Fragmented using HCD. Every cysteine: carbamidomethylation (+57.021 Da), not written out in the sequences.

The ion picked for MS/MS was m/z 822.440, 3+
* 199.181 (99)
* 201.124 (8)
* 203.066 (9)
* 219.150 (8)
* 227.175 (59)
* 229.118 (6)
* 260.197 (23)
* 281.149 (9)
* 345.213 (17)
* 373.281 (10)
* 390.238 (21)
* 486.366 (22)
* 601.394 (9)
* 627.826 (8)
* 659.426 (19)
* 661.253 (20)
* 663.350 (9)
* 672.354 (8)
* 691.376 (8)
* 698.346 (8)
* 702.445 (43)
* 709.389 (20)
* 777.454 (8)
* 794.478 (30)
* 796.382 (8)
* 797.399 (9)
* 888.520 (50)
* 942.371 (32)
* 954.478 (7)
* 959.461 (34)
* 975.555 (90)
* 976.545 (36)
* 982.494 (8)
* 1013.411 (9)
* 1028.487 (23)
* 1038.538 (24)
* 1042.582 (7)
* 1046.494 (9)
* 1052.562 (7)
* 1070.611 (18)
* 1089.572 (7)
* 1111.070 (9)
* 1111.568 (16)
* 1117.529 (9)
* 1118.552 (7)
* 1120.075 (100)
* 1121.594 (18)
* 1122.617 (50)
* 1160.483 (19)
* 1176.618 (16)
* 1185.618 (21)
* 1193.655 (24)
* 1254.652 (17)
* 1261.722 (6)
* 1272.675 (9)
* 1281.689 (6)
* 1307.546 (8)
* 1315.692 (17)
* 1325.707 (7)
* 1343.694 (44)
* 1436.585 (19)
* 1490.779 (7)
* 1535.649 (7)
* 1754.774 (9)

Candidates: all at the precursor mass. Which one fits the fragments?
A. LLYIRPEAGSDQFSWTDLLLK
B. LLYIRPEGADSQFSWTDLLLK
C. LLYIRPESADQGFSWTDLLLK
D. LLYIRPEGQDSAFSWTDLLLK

D, sequence LLYIRPEGQDSAFSWTDLLLK. b and y ions matched: 17 for A, 17 for B, 17 for C and 21 for D.

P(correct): 0.99
Fragment matches: 260.197 y2 | 373.281 y3 | 486.366 y4 | 601.394 y5 | 702.445 y6 | 888.520 y7 | 975.555 y8 | 1122.617 y9 | 1193.655 y10 | 1038.538 y18 2+ | 1120.075 y19 2+ | 1176.618 y20 2+ | 227.175 b2 | 390.238 b3 | 659.426 b5 | 1070.611 b9 | 1185.618 b10 | 1272.675 b11 | 1343.694 b12 | 672.354 b12 2+ | 1490.779 b13 | 1111.070 y19-H2O 2+ | 1111.568 y19-NH3 2+ | 1254.652 b11-H2O | 627.826 b11-H2O 2+ | 1325.707 b12-H2O | 663.350 b12-H2O 2+ | 199.181 a2 | 201.124 internal DL-CO | 203.066 internal DS | 229.118 internal DL